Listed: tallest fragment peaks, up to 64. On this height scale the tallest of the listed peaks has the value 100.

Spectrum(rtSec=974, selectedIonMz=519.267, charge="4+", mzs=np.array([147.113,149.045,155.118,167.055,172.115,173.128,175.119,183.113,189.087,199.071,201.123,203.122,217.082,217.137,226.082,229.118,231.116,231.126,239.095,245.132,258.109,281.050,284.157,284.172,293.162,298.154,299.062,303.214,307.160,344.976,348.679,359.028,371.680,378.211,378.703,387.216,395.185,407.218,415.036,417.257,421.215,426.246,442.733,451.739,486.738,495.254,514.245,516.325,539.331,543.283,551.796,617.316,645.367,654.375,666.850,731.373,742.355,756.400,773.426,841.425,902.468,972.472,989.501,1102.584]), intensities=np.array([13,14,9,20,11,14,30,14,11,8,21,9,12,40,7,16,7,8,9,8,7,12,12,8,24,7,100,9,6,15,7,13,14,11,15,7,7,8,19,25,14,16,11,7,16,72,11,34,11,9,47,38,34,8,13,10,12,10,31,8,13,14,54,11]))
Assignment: M[+15.9949]KHTVEVMISEQEVNKR
Reliability: 99%
Modified residues: oxidation on M1
Protein match: Hypoxanthine phosphoribosyltransferase (hpt, B6ELF0)
Species: Aliivibrio salmonicida
Order taken from the database: M1-T4
Annotation: 495.25 is y8++; 989.50 is y8; 551.80 is y9++; 217.14 is int. MI-CO; 617.32 is y10++; 516.33 is y4; 645.37 is y5; 773.43 is y6; 175.12 is y1; 417.26 is y3; 201.12 is int. TV; 229.12 is int. VE; 486.74 is b8++; 378.70 is y6-NH3++; 183.11 is int. TV-H2O; 972.47 is b8; 173.13 is int. TV-CO; 371.68 is b6++; 421.22 is b7++; 666.85 is y11++; 902.47 is y7; 742.36 is b6; 217.08 is int. SE; 189.09 is int. SE-CO; 1102.58 is y9; 442.73 is y7-H2O++; 378.21 is y6-H2O++; 514.25 is b4; 756.40 is y6-NH3; 731.37 is y12++; 303.21 is y2; 203.12 is int. VM-CO; 543.28 is b9++; 245.13 is int. MI; 199.07 is int. SE-H2O; 841.43 is b7; 231.12 is int. VM; 258.11 is int. EQ; 395.19 is b3-H2O; 298.15 is b5-H2O++; 387.22 is y6++; 451.74 is y7++; 307.16 is b5++

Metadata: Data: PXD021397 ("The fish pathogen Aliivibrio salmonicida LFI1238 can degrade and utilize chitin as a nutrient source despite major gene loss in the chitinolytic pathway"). This one is from Aliivibrio salmonicida LFI1238. Conditions of this sample: strain: LFI1238; medium: minimal medium with 1% beta-chitin as sole carbon source; time: mid-exponential phase. enzyme=trypsin. Peptides were fragmented with HCD and the spectra were recorded on Q Exactive.